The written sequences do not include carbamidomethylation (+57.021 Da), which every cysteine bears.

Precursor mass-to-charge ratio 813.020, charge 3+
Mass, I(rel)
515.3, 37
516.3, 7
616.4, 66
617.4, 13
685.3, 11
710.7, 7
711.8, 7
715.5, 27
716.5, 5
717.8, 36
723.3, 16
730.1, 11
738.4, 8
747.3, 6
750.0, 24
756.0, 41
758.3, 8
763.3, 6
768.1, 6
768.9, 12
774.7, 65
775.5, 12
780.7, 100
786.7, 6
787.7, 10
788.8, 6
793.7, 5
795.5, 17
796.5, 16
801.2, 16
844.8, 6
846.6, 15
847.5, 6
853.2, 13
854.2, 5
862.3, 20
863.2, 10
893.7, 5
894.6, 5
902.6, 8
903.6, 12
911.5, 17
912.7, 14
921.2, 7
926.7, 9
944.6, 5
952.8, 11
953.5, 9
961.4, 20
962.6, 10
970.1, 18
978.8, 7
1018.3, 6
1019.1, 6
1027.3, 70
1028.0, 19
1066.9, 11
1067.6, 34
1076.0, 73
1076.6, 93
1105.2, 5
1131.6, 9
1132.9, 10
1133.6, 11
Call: ATNPDS[+79.9663]NGSSHGTGLDMVTPVSGR
Estimated probability: 55%
Also possible: ATNPDSNGSS[+79.9663]HGTGLDMVTPVSGR, 20%; ATNPDSNGS[+79.9663]SHGTGLDMVTPVSGR, 15%; ATNPDSNGSSHGT[+79.9663]GLDMVTPVSGR, 10%
These differ only in where the modification sits.
Fragment matches for the leading candidate: y5 515.3; y5+i 516.3; y6 616.4; y6+i 617.4; y7 715.5; y7+i 716.5; y21^3 717.8; b16-H3PO4^2 747.3; y22^3 756.0; b7-NH3 763.3; prec-H3PO4^3 780.7; y16^2 801.2; y8 846.6; y8+i 847.5; b17^2 or b18-H3PO4^2 862.3; b18-H2O^2 902.6; b18^2 911.5; y19-H3PO4^2 921.2; y19^2 970.1; y20-H3PO4^2 978.8; y21-H3PO4^2 or y20^2 1027.3; y21^2 1076.0; y11 1131.6

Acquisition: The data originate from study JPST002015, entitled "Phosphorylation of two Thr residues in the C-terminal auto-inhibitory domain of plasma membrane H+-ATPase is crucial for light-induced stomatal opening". Species: Arabidopsis thaliana. Sample details: material: guard cell protoplasts; extract: phosphopeptides (HAMMOC enrichment). Digestion: trypsin. Instrument used: LTQ Orbitrap. The fragment scans are low resolution (about ±0.5 m/z).